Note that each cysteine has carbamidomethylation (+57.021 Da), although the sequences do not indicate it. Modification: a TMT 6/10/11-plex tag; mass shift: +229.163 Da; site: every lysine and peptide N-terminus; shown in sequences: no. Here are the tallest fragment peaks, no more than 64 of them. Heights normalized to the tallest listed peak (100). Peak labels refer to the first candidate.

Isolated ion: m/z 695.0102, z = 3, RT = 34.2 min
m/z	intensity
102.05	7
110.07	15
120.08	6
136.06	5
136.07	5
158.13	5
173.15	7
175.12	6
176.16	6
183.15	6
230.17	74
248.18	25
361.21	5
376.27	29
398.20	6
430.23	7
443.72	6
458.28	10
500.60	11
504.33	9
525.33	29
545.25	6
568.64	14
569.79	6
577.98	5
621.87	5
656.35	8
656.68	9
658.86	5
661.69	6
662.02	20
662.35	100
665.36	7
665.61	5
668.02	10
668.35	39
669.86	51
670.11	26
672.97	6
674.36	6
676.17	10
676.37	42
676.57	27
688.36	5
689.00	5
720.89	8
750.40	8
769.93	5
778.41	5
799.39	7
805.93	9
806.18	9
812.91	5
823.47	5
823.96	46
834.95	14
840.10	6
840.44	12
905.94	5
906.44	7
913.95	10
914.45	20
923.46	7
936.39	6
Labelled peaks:
mz,ion
376.27,y(1)
525.33,y(5)++
720.89,y(8)++
778.41,y(9)++
361.21,b(1)
812.91,y(10)-H3PO4++
430.23,b(2)-H3PO4
545.25,b(3)-H3PO4
936.39,b(6)-H3PO4
662.35,precursor-H3PO4+++
689.00,precursor-H2O+++
102.05,Imm-E
120.08,Imm-F
230.17,tag ion
Proposed peptide: MS(ph)DEFDKGQMK
P(correct): 0.99
Modifications: phosphorylation on S2; Molecular formula: C78[13C]12H147N17[15N]3O29PS2; Error: -2.3 ppm; Share of listed intensity explained: 33%; Bonds covered: 5 of 10; Protein match: BCL2 associated agonist of cell death b isoform X1 (badb, A0AC58G053); Location: 102-112; Organism: Danio rerio; Order not shown by the fragments: E4-D6, K7-M10

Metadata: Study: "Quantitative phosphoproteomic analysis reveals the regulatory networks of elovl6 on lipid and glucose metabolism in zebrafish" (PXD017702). Sample species: Danio rerio. Sample details: material: liver; extract: IMAC phosphopeptide enrichment; tmt mix: wild type and elovl6 knockout livers. The proteins underwent trypsin digestion. Instrument: Q Exactive Plus (fragmentation by HCD).